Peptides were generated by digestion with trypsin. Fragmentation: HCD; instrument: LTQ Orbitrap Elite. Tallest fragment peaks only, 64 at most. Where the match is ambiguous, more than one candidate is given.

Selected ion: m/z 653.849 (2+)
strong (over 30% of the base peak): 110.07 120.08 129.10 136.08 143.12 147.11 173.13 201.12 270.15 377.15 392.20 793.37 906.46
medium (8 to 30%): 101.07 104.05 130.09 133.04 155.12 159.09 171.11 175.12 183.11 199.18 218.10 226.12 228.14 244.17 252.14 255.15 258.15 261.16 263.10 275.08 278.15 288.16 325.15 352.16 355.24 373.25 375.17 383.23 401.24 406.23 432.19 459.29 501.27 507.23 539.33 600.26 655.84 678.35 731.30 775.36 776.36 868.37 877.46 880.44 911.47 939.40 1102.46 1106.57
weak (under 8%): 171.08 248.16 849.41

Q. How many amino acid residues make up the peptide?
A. 13 amino acid residues.

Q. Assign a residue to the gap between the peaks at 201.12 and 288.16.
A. Delta = 87.04; match: serine (S) (residue mass 87.03).

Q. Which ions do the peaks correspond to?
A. 147.11 = y1, 248.16 = y2, 406.23 = y4, 678.35 = y7, 793.37 = y8, 906.46 = y9, 1106.57 = y11, 201.12 = b2, 288.16 = b3, 401.24 = b4, 129.10 = y1-H2O, 130.09 = y1-NH3, 775.36 = y8-H2O, 501.27 = y10-H2O^2, 183.11 = b2-H2O, 270.15 = b3-H2O, 383.23 = b4-H2O, 173.13 = a2, 373.25 = a4, 101.07 = imm. Q

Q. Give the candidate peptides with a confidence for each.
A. LSSLIN[+0.9840]GSQGTTK
Confidence in the match: firm

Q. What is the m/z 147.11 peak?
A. m/z 147.11 is identified as y1, representing the last residue (K), charge 1+.

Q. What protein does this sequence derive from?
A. Protein-serine/threonine kinase (PDK2, A0A1D8PTU9), residues 284 to 296.